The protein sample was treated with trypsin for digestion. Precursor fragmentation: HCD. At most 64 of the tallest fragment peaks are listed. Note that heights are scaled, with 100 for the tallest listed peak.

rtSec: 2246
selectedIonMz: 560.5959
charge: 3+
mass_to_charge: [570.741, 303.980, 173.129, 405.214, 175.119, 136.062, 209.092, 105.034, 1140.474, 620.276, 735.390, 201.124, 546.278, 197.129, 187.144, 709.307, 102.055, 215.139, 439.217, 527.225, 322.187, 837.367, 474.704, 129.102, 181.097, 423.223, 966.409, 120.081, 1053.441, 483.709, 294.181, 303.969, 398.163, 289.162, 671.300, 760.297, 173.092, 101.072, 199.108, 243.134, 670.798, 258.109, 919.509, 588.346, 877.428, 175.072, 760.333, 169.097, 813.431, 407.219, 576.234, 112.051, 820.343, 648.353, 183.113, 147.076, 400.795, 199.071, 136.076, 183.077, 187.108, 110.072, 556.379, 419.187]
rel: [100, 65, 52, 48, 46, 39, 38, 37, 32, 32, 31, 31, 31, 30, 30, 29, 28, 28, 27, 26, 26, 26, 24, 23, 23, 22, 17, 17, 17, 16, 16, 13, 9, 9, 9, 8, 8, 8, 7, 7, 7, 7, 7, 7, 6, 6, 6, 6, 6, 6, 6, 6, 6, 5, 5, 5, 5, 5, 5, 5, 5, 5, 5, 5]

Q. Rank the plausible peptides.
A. EPITVSSEQM(+31.99)SHFR (strong)

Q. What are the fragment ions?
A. imm(Q) 101.072 | a1 102.055 | imm(H) 110.072 | imm(F) 120.081 | SS-CO internal 147.076 | VS-H2O internal 169.097 | TV-CO internal 173.129 | SS internal 175.072 | y1 175.119 | TV-H2O internal 183.113 | VS internal 187.108 | IT-CO internal 187.144 | IT-H2O internal 197.129 | a2 199.108 | TV internal 201.124 | b2-H2O 209.092 | IT internal 215.139 | EQ internal 258.109 | y2 322.187 | y6++ 419.187 | b4-H2O 423.223 | y7-H2O++ 474.704 | y7++ 483.709 | y8++ 527.225 | y4 546.278 | y9++ 570.741 | y10++ 620.276 | y11++ 670.798 | y11++ isotope 671.300 | y5 709.307 | y6-NH3 820.343 | y6 837.367 | y7 966.409 | y8 1053.441 | y9 1140.474

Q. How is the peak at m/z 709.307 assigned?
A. That's y5 at m/z 709.307, in other words the last 5 residues (MSHFR), charge 1+.

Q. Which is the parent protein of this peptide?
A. Carbonic anhydrase 2 (Ca2, P00920), residues 213 to 226.

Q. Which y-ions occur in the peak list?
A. y1, y2, y4, y5, y6, y7, y8, y9, y10 and y11.